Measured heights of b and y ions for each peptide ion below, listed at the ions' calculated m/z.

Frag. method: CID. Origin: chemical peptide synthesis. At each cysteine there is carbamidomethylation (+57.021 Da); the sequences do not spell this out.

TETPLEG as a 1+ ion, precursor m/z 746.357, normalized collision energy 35
318.17	2	y3
332.15	1	b3
415.22	100	y4
516.27	36	y5
542.28	13	b5
671.32	75	b6

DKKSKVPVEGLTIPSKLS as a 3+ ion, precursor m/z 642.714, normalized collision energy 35
219.13	2	y2
244.13	3	b2
294.18	1	b5++
347.23	2	y3
372.22	1	b3
434.26	2	y4
441.77	6	b8++
506.30	12	b9++
522.80	1	y10++
531.31	69	y5
534.81	6	b10++
572.33	2	y11++
587.35	3	b5
591.35	39	b11++
620.86	8	y12++
670.40	1	y13++
686.42	12	b6
698.41	100	b13++
734.44	2	y14++
745.45	20	y7
746.94	12	b14++
777.96	11	y15++
783.47	1	b7
790.46	17	b15++
842.01	37	y16++
854.50	33	b16++
858.53	3	y8
882.54	4	b8
911.05	16	b17++
915.55	8	y9
1011.58	2	b9
1044.59	4	y10
1181.69	2	b11
1240.71	2	y12
1395.82	2	b13

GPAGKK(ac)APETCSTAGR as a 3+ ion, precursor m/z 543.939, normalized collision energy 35
226.12	6	b3
232.14	3	y2
283.14	2	b4
303.18	6	y3
326.15	4	y6++
326.69	10	b7++
375.22	7	b8++
376.67	13	y7++
404.23	16	y4
411.24	3	b5
439.74	35	b9++
490.26	100	b10++
491.26	49	y5
525.24	18	y10++
570.28	12	b11++
581.34	5	b6
610.29	3	y11++
613.80	4	b12++
651.29	31	y6
652.38	69	b7
664.32	4	b13++
674.34	2	y12++
699.84	2	b14++
702.85	42	y13++
728.35	2	b15++
738.37	35	y14++
752.34	39	y7
878.47	11	b9
881.38	4	y8
978.43	6	y9
979.52	6	b10

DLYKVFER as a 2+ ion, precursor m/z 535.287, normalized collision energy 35
175.12	28	y1
229.12	13	b2
260.64	3	b4++
304.16	16	y2
339.70	11	y5++
383.71	5	b6++
392.18	10	b3
421.23	78	y6++
448.23	1	b7++
451.23	53	y3
477.77	54	y7++
520.28	30	b4
550.30	100	y4
619.34	20	b5
678.39	63	y5
766.41	7	b6
841.46	32	y6
895.46	15	b7

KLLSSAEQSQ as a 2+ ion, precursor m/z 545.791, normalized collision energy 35
234.11	39	y2
242.19	8	b2
355.27	46	b3
362.17	15	y3
365.21	1	b7++
429.24	5	b8++
442.30	24	b4
472.76	25	b9++
491.21	18	y4
529.33	35	b5
562.25	14	y5
600.37	35	b6
649.28	20	y6
729.41	48	b7
736.31	66	y7
849.39	19	y8
857.47	100	b8
944.50	84	b9
962.48	4	y9

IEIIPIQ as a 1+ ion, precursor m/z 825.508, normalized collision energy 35
243.13	1	b2
356.22	7	b3
357.21	100	y3
469.30	6	b4
470.30	6	y4
566.35	7	b5
583.38	3	y5
679.44	18	b6

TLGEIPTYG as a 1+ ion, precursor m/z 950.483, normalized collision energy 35
340.15	2	y3
401.20	2	b4
437.20	100	y4
514.29	15	b5
550.29	9	y5
611.34	2	b6
712.39	4	b7
736.35	3	y7
875.45	54	b8

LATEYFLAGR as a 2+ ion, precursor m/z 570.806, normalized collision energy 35
175.12	5	y1
185.13	9	b2
232.14	28	y2
286.18	9	b3
303.18	40	y3
363.70	1	y6++
415.22	13	b4
416.26	43	y4
428.22	3	y7++
478.75	78	y8++
514.26	3	y9++
563.33	63	y5
578.28	7	b5
725.35	20	b6
726.39	100	y6
838.43	22	b7
855.44	24	y7
909.47	27	b8
956.48	78	y8
966.49	6	b9
1027.52	8	y9